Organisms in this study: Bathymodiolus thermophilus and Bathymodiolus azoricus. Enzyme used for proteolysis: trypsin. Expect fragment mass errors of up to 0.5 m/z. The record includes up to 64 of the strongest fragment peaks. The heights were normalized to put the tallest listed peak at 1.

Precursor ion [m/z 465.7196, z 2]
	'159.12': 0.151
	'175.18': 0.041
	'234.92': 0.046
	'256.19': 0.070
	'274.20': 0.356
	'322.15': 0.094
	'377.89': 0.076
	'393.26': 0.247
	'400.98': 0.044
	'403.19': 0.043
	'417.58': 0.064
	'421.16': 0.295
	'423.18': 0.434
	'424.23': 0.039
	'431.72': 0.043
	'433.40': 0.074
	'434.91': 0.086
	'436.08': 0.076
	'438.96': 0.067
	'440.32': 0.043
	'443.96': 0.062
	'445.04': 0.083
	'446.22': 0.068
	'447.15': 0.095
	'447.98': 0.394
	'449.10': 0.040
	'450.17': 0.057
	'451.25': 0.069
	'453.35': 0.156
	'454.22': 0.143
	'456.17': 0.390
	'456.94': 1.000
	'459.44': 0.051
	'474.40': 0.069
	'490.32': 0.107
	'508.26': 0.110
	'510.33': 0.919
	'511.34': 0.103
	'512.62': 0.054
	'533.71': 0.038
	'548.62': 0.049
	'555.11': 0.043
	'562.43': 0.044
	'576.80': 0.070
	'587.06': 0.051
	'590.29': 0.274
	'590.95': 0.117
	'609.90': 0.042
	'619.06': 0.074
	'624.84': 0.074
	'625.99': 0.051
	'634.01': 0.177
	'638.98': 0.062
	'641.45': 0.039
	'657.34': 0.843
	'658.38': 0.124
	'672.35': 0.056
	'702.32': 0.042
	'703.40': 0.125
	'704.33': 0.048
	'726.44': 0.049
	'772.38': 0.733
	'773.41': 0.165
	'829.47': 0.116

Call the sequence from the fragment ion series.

Taking the precursor at m/z 465.7196 with its charge of 2+, we get a neutral mass of 929.425 Da.

y ladder from the C-terminus, baseline water + proton = 19.018:
y1 175.18: +156.16 = R
y2 322.15: +146.97 = F
y3 423.18: +101.03 = T
y4 510.33: +87.15 = S
y5 657.34: +147.01 = F
y6 772.38: +115.04 = D
y7 829.47: +57.09 = G
Whole peptide (MH+) minus the last y ion: 100.96 = T

b ladder, read from the N-terminal end, beginning with a proton (1.007):
b2 159.12: +158.11 = a gap (could be A + S, or G + T, in either order)
b3 274.20: +115.08 = D
b4 421.16: +146.96 = F
b5 508.26: +87.10 = S
Spacing between the final b ion and MH+ minus water: 404.16 = residues not identified by this step

Peptide match TGDFSTFR; calc. mass 929.424 Da.

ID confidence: 99%
Ion assignments:
175.18 → y1
322.15 → y2
423.18 → y3
510.33 → y4
657.34 → y5
772.38 → y6
829.47 → y7
159.12 → b2
274.20 → b3
421.16 → b4
508.26 → b5
403.19 → b4-H2O
490.32 → b5-H2O
456.94 → precursor-H2O++
424.23 → y3 iso1
511.34 → y4 iso1
658.38 → y5 iso1
773.41 → y6 iso1